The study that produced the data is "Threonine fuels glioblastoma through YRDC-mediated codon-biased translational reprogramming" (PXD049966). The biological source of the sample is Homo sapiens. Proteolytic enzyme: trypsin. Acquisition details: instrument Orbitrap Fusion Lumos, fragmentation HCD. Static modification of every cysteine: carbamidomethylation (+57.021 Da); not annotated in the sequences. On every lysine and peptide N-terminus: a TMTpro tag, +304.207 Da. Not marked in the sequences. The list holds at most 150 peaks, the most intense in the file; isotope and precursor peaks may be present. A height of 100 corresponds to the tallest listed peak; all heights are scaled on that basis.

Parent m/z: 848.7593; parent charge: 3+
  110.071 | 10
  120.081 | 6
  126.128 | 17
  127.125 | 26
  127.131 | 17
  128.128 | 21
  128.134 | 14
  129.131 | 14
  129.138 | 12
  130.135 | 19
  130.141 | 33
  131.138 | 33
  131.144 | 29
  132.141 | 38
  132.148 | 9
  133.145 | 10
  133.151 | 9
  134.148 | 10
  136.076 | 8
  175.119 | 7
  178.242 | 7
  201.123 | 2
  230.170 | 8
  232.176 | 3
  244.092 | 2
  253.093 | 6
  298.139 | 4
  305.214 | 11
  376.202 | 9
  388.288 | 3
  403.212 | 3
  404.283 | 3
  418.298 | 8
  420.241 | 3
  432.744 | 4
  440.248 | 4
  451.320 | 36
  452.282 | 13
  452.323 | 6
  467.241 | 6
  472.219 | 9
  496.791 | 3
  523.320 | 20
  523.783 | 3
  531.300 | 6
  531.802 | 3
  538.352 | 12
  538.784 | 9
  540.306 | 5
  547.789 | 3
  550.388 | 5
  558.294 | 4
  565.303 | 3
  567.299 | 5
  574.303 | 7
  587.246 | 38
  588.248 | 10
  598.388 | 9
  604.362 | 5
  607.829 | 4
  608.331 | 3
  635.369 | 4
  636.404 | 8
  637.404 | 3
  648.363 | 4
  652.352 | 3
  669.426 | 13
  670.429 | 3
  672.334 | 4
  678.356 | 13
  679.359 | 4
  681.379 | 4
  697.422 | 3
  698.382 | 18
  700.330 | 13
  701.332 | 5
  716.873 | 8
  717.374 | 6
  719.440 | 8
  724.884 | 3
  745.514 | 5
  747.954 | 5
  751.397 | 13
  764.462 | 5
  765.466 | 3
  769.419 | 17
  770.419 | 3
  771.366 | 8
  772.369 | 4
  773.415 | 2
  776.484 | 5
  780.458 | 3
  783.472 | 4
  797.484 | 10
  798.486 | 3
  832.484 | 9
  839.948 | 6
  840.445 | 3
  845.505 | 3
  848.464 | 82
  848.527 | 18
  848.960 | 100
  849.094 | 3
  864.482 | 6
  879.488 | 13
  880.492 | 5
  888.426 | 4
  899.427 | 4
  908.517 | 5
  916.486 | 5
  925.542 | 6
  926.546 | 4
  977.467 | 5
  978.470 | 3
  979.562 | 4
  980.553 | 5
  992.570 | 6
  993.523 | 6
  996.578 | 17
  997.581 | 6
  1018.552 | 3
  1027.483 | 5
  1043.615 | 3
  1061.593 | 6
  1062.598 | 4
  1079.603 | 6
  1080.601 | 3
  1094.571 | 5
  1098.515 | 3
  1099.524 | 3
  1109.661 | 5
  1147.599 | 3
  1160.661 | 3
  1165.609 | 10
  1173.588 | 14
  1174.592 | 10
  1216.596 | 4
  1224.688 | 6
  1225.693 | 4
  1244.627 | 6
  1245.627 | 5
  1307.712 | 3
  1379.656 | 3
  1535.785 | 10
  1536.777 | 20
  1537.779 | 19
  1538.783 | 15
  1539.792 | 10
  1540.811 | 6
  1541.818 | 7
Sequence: LGEM(ox)IETAYGENFACSK
Match probability: 99%
Elemental formula: C98[13C]14H176N22[15N]4O36S2; Calculated mass: 2543.2533 Da; Explained intensity: 36%; Bond coverage: 13 of 16; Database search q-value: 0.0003; Protein: Threonine synthase-like 1 (THNSL1, Q8IYQ7); Position in protein: 310-326; Organism: Homo sapiens
Peaks accounted for: 120.081 (imm F), 126.128 (reporter ion), 127.125 (reporter ion), 127.131 (reporter ion), 128.128 (reporter ion), 128.134 (reporter ion), 129.131 (reporter ion), 129.138 (reporter ion), 130.135 (reporter ion), 130.141 (reporter ion), 131.138 (reporter ion), 131.144 (reporter ion), 132.141 (reporter ion), 132.148 (reporter ion), 133.145 (reporter ion), 133.151 (reporter ion), 134.148 (reporter ion), 136.076 (imm Y), 305.214 (intact tag), 418.298 (b1), 451.320 (y1), 452.323 (y1 isotope), 538.352 (y2), 604.362 (b3), 698.382 (y3), 751.397 (b4), 769.419 (y4), 770.419 (y4 isotope), 864.482 (b5), 888.426 (y13-18^2), 916.486 (y5), 993.523 (b6), 1094.571 (b7), 1147.599 (b8-18), 1165.609 (b8), 1216.596 (y8), 1379.656 (y9)